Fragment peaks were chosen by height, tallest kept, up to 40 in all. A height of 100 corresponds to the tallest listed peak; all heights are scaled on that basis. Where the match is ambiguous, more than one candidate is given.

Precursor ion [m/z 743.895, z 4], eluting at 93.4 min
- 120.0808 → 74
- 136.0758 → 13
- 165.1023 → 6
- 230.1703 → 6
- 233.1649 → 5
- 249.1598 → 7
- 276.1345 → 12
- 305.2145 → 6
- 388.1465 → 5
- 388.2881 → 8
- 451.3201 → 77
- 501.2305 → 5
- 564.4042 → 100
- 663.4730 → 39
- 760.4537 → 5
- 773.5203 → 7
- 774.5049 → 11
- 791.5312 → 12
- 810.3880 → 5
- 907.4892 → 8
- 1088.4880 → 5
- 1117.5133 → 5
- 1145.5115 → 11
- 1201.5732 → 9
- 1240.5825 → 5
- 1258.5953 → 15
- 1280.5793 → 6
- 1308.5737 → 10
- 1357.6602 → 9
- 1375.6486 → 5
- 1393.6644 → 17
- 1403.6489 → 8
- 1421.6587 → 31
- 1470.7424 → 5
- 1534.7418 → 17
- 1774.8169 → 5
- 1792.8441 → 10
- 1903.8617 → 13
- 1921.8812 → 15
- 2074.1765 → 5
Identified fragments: 451.32 is y1+ +K[+304.2071] | 564.40 is y2+ +L | 663.47 is y3+ +V | 791.53 is y4+ +Q | 1201.57 is b7+ | 1258.60 is b8+ +G | 1421.66 is b9+ +Y | 1534.74 is b10+ +I | 1792.84 is b13+ +SNG | 1921.88 is b14+ +E | 773.52 is y4-H2O+ | 774.50 is y4-NH3+ | 1240.58 is b8-H2O+ | 1357.66 is b9-CH4SO+ | 1403.65 is b9-H2O+ | 1470.74 is b10-CH4SO+ | 1774.82 is b13-H2O+ | 1903.86 is b14-H2O+ | 249.16 is a2+ | 1393.66 is a9+ | 276.13 is int FQ | 388.15 is int SNGE | 120.08 is F immonium | 136.08 is Y immonium | 305.21 is cleaved tag
Assignment: IYDM[+15.9949]DK[+304.2071]DGYISNGELFQVLK[+304.2071] - high, 99%
Monoisotopic mass: 2971.5498 Da
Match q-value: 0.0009
Observed mass: 2971.551 Da

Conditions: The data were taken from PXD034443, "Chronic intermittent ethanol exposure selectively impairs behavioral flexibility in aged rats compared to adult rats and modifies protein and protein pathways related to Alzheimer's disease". The biological source of the sample is Rattus norvegicus. Recorded for this sample: material: hippocampus; time: young adult (8 weeks old at start); tmt mix: ethanol gavage and water gavage rats; fraction: 1. Protein digestion was performed with trypsin. Mass spectrometer: Q Exactive HF.